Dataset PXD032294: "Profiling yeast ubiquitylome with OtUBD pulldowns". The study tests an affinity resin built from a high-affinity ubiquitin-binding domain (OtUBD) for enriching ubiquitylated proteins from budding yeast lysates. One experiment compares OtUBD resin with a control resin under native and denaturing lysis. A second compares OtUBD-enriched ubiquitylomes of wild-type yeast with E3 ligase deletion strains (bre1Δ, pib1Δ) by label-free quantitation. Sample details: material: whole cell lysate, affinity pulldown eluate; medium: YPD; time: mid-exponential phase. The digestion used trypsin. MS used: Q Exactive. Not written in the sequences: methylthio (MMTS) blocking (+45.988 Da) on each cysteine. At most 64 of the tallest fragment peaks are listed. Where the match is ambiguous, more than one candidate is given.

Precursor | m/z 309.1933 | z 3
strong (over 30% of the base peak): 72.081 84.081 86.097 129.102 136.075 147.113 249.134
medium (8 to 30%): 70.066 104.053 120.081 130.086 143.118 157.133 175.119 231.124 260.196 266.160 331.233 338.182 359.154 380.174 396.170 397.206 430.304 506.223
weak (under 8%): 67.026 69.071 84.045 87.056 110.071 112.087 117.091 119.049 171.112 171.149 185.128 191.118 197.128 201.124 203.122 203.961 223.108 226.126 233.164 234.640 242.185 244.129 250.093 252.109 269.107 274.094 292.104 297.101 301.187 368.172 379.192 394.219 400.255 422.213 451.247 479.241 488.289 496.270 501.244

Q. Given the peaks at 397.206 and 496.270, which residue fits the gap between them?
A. The spacing comes out at 99.064. That corresponds to valine (V), residue mass 99.068.

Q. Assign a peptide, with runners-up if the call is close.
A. KHMVVALK (almost certain, 99%)

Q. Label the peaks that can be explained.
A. imm(V) (72.081) | imm(K-17) (84.081) | imm(L/I) (86.097) | imm(M) (104.053) | imm(H) (110.071) | y1-18 (129.102) | y1-17 (130.086) | int(VA-28) (143.118) | y1 (147.113) | int(AL-28) (157.133) | int(VA) (171.112) | int(AL) (185.128) | y2-18 (242.185) | b2-17 (249.134) | y2 (260.196) | b2 (266.160) | int(HM) (269.107) | y3 (331.233) | int(HMV) (368.172) | b3-18 (379.192) | b3-17 (380.174) | b3 (397.206) | y4 (430.304) | b4-17 (479.241) | b4 (496.270)

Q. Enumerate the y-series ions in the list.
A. y1, y2, y3 and y4.

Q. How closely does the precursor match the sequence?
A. Theoretical m/z 309.1932; mass error +0.2 ppm.